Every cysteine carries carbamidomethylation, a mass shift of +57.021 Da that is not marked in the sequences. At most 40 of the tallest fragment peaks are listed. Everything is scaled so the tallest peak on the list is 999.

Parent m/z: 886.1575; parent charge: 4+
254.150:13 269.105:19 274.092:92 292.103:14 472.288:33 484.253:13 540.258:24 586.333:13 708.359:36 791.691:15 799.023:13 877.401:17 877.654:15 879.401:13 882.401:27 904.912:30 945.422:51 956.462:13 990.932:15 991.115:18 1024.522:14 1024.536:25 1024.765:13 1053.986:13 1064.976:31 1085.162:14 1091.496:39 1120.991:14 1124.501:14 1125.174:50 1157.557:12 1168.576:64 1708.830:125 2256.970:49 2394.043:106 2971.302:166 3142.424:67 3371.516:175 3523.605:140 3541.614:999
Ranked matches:
1) GLTEGLHGFHVHEFGDNTAGCTSAGPHFNPLSR and a sodium ion in place of a proton (+21.982 Da), position not fixed by the fragments, probability 0.40
Fragment ions: 254.150 [b(3)-H2O] | 472.288 [y(4)] | 484.253 [y(8) 2+] | 540.258 [b(15) 3+] | 586.333 [y(5)] | 708.359 [b(7)] | 877.401 [y(24) 3+] | 945.422 [y(26) 3+] | 990.932 [y(19) 2+] | 991.115 [y(27) 3+] | 1024.536 [y(9)] | 1120.991 [b(21)-H2O 2+] | 1124.501 [y(31) 3+] | 2256.970 [y(21)] | 2394.043 [y(22)] | 2971.302 [y(27)] | 3371.516 [y(31)] | 3541.614 [prec]

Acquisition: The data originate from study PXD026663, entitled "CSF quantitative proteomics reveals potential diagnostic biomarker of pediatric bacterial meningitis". Sample origin: Homo sapiens. Sample details: material: cerebrospinal fluid. Enzyme used for proteolysis: trypsin. The instrument was Q Exactive. Multiply charged fragments may be listed at their singly charged m/z, since the data were charge-deconvoluted.